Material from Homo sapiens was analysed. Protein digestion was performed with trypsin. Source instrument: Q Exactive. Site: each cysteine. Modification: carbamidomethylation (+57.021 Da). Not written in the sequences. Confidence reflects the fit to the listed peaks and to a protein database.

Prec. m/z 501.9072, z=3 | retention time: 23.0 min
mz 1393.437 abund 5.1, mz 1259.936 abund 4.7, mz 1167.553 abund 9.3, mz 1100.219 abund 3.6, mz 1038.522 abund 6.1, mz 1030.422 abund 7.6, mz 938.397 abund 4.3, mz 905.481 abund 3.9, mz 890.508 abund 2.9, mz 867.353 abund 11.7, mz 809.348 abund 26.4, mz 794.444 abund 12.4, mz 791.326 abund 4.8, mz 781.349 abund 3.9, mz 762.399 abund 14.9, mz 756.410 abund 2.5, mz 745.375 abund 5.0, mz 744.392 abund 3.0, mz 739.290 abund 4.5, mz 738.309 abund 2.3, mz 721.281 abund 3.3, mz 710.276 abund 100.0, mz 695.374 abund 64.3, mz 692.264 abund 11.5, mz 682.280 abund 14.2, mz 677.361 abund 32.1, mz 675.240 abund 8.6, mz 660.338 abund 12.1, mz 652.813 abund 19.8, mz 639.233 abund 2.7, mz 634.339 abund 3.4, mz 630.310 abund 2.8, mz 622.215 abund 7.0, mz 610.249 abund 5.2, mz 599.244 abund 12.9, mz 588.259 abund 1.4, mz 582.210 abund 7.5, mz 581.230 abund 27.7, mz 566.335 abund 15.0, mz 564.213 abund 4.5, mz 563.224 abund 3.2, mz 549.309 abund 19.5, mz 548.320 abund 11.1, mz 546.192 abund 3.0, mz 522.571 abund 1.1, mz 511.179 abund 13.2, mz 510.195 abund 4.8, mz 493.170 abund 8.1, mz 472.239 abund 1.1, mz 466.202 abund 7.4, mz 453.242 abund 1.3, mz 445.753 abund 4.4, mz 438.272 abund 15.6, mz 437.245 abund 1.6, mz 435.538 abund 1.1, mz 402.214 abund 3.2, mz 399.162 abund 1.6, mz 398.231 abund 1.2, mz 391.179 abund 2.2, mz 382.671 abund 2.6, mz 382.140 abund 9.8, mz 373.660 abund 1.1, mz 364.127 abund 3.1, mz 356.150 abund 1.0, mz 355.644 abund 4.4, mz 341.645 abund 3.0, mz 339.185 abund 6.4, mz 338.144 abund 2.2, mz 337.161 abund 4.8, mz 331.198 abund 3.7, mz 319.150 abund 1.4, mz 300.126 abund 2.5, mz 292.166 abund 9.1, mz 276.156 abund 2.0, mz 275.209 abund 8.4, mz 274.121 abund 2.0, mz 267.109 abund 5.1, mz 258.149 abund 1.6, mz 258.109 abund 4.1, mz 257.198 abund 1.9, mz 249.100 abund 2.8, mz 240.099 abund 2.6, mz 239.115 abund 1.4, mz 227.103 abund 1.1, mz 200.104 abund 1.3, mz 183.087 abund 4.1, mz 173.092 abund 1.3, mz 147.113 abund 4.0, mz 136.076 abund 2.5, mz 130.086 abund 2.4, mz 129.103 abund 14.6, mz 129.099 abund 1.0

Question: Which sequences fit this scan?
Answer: AQHEDQ[+0.9840]VEQYKK (secure, 99%)

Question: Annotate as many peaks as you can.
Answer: b6 (710.276); y5 (695.374); y5-H2O (677.361); b5 (581.230); b7 (809.348); y10²⁺ (652.813); y4-NH3 (549.309); y3 (438.272); y4 (566.335); y1-H2O (129.103); a6 (682.280); internal-HEDQ[+0.9840] (511.179); y6 (794.444); b6-H2O (692.264); y4-H2O (548.320); internal-HED (382.140); y9 (1167.553); internal-YK (292.166); y2 (275.209); b4 (466.202); y5-H2O²⁺ (339.185); y8 (1038.522); internal-HE (267.109); internal-QHED (510.195); b7-H2O (791.326); b3 (337.161); b5-NH3 (564.213); b6²⁺ (355.644); b8 (938.397); internal-EQ (258.109); y1 (147.113); y7-H2O (905.481); a7 (781.349); b5-H2O (563.224); internal-HED-H2O (364.127); internal-HE-H2O (249.100); internal-EQ-H2O (240.099); immonium Y (136.076); y1-NH3 (130.086); y2-H2O (257.198); b3-H2O (319.150); internal-HE-CO (239.115); y7-H2O²⁺ (453.242); b2 (200.104)